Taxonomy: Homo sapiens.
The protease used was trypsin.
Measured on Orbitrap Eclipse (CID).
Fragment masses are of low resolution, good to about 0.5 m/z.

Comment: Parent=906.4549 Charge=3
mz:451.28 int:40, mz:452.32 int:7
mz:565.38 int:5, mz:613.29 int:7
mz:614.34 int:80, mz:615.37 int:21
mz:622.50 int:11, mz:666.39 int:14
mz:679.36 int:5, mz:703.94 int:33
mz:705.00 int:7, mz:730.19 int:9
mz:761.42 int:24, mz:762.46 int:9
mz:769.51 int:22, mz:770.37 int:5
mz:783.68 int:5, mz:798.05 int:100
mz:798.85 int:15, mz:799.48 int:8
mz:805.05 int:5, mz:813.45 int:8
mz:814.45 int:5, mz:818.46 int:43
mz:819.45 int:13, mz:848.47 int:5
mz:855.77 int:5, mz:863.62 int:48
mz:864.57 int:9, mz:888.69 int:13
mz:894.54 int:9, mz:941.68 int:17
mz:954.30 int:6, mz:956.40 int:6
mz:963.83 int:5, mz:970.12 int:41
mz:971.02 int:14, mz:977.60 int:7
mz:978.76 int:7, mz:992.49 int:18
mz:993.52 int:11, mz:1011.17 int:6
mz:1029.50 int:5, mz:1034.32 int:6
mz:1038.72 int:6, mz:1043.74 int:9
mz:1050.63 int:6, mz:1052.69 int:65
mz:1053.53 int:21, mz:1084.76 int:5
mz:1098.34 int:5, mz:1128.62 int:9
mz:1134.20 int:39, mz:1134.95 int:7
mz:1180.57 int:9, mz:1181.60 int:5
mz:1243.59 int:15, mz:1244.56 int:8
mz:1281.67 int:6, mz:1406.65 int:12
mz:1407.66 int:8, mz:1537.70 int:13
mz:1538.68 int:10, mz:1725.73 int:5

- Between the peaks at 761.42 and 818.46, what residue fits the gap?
  Observed difference: 57.04. Matching residue: glycine (G). Residue mass: 57.02.

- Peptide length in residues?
  It contains 18 residues.

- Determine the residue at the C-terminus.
  Lysine, written K.

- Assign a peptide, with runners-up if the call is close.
  #1 (tmtpro)-TFIFSDLDYMGMSSGFYK(tmtpro): 0.99

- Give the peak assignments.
  y1 451.28, y1 M+1 452.32, y2 614.34, y2 M+1 615.37, b8++ 622.50, b3 666.39, b9++ 703.94, y3 761.42, y3 M+1 762.46, b10++ 769.51, b11++ 798.05, b4 813.45, b4 M+1 814.45, y4 818.46, y4 M+1 819.45, b12++ 863.62, b14-H2O++ 941.68, b15-H2O++ 970.12, y6 992.49, y6 M+1 993.52, b16-H2O++ 1043.74, b16++ 1052.69, b7 1128.62, b17++ 1134.20, y8 1180.57, y8 M+1 1181.60, b8 1243.59, b8 M+1 1244.56, b9 1406.65, b9 M+1 1407.66, b10 1537.70, b10 M+1 1538.68, b12 1725.73

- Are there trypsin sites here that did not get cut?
  None.

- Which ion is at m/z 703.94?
  m/z 703.94 is b9++: the first 9 residues (TFIFSDLDY), charge 2+.